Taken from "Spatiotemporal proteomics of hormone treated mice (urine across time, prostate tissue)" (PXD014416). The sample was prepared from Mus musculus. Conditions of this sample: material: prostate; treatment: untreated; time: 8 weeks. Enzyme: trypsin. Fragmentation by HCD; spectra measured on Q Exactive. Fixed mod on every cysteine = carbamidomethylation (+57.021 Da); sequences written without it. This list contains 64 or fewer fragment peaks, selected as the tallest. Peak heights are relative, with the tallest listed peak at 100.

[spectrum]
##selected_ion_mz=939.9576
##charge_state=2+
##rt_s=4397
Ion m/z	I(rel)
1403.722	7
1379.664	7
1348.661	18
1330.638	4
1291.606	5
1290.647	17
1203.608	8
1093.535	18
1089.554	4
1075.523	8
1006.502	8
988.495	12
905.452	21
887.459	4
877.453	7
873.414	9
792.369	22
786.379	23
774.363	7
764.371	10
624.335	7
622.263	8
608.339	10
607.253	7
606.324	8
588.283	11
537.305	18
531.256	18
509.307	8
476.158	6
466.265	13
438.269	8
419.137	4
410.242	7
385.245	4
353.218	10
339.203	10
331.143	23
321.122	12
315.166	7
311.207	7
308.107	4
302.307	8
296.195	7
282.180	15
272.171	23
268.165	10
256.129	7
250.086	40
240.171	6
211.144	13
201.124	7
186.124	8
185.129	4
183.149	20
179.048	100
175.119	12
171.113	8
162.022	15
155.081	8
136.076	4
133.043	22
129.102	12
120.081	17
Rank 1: GKEFCGLITSPTGPLAAC
Chance of being right: 99%
Chemical formula: C81H131N21O26S2
Calculated mass: 1877.9016 Da
Protein: Mucin-2 (Fcgbpl1, E9PVG8)
Protein positions: 1036-1053
Measured neutral mass: 1877.901 Da
Termini: one end was not made by the enzyme
Order not fixed by the main ion series: G1-K2, F4-C5, G6-L7, P11-T12, P14-L15
Assignments:
y1: 179.048
y2: 250.086
y3: 321.122
y5: 531.256
y6: 588.283
y8: 786.379
y9: 873.414
b2: 186.124
b3: 315.166
b5: 622.263
b7: 792.369
b8: 905.452
b9: 1006.502
b10: 1093.535
b13: 1348.661
b7-18: 774.363
b9-18: 988.495
b10-18: 1075.523
b13-18: 1330.638
a7: 764.371
GP internal: 155.081
GL internal: 171.113
PL-28 internal: 183.149
LA internal: 185.129
PL internal: 211.144
PTG internal: 256.129
GPL internal: 268.165
PLA internal: 282.180
FC internal: 308.107
CGL internal: 331.143
GPLA internal: 339.203
PLAA internal: 353.218
GLIT internal: 385.245
PTGPL internal: 466.265
PTGPLA internal: 537.305
imm. F: 120.081
imm. C(cam): 133.043